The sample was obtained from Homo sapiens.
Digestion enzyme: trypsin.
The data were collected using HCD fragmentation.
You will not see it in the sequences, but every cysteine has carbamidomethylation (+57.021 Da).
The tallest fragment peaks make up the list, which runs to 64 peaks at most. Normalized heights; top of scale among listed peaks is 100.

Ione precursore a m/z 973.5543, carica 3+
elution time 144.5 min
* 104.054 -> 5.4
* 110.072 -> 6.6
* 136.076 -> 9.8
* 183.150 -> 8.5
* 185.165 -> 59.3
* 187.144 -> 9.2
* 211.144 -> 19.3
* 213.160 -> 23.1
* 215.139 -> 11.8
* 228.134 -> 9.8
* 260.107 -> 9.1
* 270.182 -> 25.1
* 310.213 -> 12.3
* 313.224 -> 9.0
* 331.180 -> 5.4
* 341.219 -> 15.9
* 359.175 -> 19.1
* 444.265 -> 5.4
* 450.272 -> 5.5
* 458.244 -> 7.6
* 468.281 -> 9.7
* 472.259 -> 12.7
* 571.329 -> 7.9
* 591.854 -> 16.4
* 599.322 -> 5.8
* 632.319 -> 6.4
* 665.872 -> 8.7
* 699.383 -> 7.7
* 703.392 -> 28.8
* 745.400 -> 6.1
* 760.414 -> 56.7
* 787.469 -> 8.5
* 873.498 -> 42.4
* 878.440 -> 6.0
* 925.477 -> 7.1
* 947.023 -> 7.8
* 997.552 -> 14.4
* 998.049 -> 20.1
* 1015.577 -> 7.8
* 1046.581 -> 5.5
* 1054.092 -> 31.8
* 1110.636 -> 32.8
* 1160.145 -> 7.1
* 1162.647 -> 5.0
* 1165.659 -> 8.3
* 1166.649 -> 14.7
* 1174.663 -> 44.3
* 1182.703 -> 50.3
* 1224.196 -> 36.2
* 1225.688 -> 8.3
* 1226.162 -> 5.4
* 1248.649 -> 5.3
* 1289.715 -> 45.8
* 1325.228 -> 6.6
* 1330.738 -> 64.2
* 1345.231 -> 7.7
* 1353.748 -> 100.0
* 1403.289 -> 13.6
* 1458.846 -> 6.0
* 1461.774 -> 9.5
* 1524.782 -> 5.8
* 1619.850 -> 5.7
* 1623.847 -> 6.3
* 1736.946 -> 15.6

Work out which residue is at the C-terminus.
Lysine [K].

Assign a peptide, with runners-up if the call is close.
{"IVGAMVQIITYRDYLPLVLGPTAMRK": "99%"}

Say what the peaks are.
104.054 is M immonium, 136.076 is Y immonium, 183.150 is int. LP-CO, 185.165 is a2, 187.144 is int. IT-CO, 211.144 is int. LP, 213.160 is b2, 215.139 is int. IT, 228.134 is int. VQ, 260.107 is int. GAM, 270.182 is b3, 310.213 is int. PLV, 313.224 is a4, 341.219 is b4, 359.175 is int. MVQ, 444.265 is a5, 472.259 is b5, 571.329 is b6, 591.854 is y11^2, 699.383 is b7, 703.392 is y6, 760.414 is y7, 873.498 is y8, 947.023 is y16^2, 997.552 is y17^2, 998.049 is y17^2+i, 1054.092 is y18^2, 1110.636 is y19^2, 1174.663 is y20^2, 1182.703 is y11, 1224.196 is y21^2, 1289.715 is y22^2, 1325.228 is y23^2, 1345.231 is y24-NH3^2, 1353.748 is y24^2, 1403.289 is y25^2, 1458.846 is y13, 1623.847 is b14, 1736.946 is b15

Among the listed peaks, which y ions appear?
y6, y7, y8, y11, y13, y16, y17, y18, y19, y20, y21, y22, y23, y24 and y25.

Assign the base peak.
It is y24^2 at m/z 1353.748: the last 24 residues (GAMVQIITYRDYLPLVLGPTAMRK), charge 2+.